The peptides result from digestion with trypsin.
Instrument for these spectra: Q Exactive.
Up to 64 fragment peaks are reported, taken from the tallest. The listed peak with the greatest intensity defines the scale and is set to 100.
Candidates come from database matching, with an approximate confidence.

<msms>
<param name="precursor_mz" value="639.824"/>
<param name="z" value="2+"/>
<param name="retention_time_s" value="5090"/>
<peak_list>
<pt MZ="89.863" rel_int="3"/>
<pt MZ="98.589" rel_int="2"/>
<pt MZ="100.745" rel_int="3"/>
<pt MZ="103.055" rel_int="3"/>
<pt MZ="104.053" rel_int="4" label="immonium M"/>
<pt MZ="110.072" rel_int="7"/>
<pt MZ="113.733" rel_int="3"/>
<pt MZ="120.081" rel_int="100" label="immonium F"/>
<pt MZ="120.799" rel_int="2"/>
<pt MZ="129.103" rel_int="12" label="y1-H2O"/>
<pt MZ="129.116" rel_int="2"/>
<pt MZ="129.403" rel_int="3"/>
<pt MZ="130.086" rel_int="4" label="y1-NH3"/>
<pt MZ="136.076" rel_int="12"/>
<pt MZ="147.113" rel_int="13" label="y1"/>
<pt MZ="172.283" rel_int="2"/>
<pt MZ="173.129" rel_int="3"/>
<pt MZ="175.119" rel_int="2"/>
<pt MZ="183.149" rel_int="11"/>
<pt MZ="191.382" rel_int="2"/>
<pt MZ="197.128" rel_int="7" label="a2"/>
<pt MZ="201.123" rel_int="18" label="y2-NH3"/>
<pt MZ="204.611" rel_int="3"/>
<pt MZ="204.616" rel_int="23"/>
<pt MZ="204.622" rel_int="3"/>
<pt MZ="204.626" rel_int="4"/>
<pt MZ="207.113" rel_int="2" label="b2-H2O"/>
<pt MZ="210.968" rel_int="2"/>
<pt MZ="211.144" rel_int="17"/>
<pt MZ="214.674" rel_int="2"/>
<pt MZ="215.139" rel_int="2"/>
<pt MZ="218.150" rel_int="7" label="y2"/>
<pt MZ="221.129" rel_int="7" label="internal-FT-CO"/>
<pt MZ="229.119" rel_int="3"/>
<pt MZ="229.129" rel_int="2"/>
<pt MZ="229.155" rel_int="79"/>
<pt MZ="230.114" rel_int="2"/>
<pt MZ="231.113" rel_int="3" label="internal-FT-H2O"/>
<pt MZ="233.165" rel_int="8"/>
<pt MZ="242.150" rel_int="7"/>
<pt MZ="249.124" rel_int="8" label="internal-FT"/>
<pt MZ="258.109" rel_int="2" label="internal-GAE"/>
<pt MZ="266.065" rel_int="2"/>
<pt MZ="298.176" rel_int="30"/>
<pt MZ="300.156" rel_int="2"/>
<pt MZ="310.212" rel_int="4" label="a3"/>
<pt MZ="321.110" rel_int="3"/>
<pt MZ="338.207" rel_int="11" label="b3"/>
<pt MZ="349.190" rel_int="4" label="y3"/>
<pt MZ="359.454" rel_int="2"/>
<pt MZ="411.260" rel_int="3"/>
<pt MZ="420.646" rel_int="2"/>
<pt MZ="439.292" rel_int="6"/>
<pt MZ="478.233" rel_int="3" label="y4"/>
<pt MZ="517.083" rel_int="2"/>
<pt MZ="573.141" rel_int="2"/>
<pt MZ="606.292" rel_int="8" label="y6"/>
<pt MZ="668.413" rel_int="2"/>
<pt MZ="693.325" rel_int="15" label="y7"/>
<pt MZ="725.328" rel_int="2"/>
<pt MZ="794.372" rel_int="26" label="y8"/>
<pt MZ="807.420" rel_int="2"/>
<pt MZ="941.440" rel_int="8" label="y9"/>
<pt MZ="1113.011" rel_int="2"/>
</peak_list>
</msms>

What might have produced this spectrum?
(-17.03)-QLLFTSGAEMAK (99%)

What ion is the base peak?
The ion at m/z 120.081 is immonium F, corresponding to the immonium ion of phenylalanine.